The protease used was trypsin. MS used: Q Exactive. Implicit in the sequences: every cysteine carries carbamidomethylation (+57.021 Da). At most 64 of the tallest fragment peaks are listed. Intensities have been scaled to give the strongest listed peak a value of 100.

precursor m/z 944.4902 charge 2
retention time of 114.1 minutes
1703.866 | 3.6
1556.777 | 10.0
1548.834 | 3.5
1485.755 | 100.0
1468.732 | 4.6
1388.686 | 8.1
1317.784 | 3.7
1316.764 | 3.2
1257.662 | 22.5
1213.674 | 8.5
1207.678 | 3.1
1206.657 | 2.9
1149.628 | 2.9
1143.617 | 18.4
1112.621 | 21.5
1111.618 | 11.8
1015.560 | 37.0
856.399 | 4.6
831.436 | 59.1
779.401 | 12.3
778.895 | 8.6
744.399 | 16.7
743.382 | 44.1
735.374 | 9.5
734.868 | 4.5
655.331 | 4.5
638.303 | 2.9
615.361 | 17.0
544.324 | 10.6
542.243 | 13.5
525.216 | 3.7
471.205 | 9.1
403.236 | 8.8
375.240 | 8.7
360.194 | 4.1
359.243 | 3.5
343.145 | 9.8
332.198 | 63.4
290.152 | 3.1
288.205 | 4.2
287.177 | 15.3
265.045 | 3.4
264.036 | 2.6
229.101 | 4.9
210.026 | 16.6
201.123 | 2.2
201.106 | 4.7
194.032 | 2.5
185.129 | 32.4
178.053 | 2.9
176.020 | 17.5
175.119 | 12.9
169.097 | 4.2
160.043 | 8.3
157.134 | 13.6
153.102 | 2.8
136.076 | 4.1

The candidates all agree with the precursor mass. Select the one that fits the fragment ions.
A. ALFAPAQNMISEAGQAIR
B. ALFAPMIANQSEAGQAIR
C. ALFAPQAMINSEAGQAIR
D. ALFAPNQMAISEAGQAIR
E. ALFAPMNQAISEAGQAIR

E
Matched b and y ions: 16 for A, 17 for B, 16 for C, 17 for D and 19 for E.

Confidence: 0.99
Ions assigned:
1485.76,y14
332.20,b3
831.44,y8
743.38,y14++
1015.56,y10
185.13,b2
1257.66,y12
1143.62,y11
615.36,y6
744.40,y7
157.13,a2
542.24,internal PMNQA
175.12,y1
779.40,y15++ isotope
544.32,y5
1556.78,y15
343.15,internal PMN
471.21,internal PMNQ
403.24,b4
375.24,a4
778.90,y15++
1388.69,y13
229.10,internal PM
201.11,internal PM-CO
856.40,b8-NH3
1468.73,y14-NH3
734.87,y14-NH3++
288.21,y2
169.10,internal AP
1703.87,y16
359.24,y3
201.12,internal IS